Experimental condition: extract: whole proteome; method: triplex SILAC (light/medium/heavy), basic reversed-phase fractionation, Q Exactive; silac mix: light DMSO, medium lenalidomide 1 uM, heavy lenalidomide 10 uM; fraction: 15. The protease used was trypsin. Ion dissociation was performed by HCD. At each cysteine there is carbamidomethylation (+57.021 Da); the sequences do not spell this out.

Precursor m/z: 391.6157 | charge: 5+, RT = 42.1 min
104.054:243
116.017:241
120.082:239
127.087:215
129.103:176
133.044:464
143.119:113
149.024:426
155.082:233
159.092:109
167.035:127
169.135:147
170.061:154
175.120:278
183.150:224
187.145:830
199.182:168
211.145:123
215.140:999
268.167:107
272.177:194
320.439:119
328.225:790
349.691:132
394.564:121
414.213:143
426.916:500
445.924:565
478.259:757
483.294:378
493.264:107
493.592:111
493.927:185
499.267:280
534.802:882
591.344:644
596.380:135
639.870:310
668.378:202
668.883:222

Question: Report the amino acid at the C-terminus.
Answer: Arginine, R.

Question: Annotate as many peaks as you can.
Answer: 215.140 = b2 | 534.802 = y8(2+) | 187.145 = a2 | 328.225 = b3 | 478.259 = y7(2+) | 591.344 = y9(2+) | 445.924 = y11(3+) | 426.916 = y10(3+) | 133.044 = imm. C(cam) | 639.870 = y10(2+) | 499.267 = y12(3+) | 175.120 = y1 | 104.054 = imm. M | 155.082 = internal GP | 183.150 = internal PL-CO | 668.883 = y11(2+) 13C | 127.087 = internal GP-CO | 668.378 = y11(2+) | 414.213 = y6(2+) | 349.691 = y5(2+) | 211.145 = internal PL | 394.564 = y9(3+) | 268.167 = internal GPL

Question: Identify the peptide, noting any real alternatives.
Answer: TILMCGPLIKEETHRR [0.99]

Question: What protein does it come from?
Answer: Proline-, glutamic acid- and leucine-rich protein 1 (PELP1, Q8IZL8), residues 532 to 547.